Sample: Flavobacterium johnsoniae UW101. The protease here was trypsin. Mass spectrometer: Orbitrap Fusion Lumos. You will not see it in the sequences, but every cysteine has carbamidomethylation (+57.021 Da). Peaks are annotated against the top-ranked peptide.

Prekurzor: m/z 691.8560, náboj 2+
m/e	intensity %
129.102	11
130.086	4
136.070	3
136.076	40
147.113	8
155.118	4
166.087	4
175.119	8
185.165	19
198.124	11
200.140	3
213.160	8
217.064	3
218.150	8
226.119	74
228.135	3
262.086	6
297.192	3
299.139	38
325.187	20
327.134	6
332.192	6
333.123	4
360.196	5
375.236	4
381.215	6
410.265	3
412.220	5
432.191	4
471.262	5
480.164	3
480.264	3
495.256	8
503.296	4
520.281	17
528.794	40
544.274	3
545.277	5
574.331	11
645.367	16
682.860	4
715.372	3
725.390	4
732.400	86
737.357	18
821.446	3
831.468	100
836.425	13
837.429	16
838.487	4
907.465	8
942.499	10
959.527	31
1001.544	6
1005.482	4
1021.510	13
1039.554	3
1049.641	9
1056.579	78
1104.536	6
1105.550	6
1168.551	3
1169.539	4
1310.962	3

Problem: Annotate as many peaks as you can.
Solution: imm Y (136.076), y(1) (175.119), internal PQ-CO (198.124), internal QV-CO (200.140), internal PQ (226.119), internal QV (228.135), a(2) (299.139), internal PQV (325.187), b(2) (327.134), y(3) (375.236), internal PQVS (412.220), y(9)-H2O 2+ (471.262), y(9) 2+ (480.264), y(4) (503.296), y(10)-NH3 2+ (520.281), y(10) 2+ (528.794), y(5) (574.331), y(6) (645.367), y(7)-NH3 (715.372), y(7) (732.400), y(8) (831.468), y(9)-NH3 (942.499), y(9) (959.527), y(10)-NH3 (1039.554), y(10) (1056.579)

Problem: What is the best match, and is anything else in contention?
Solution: YYPQVSAAQTVR
Conf.: 99%
Could also be: none close
Probably co-isolated: LVM[Oxidation]NAVNQYGQK, charge 2, m/z 690.85; its peaks: y(1) (147.113), b(2) (213.160), y(3) (332.192), b(3) (360.196), y(4) (495.256), b(5) (545.277), y(6) (737.357), y(7) (836.425), y(8) (907.465), y(9) (1021.510)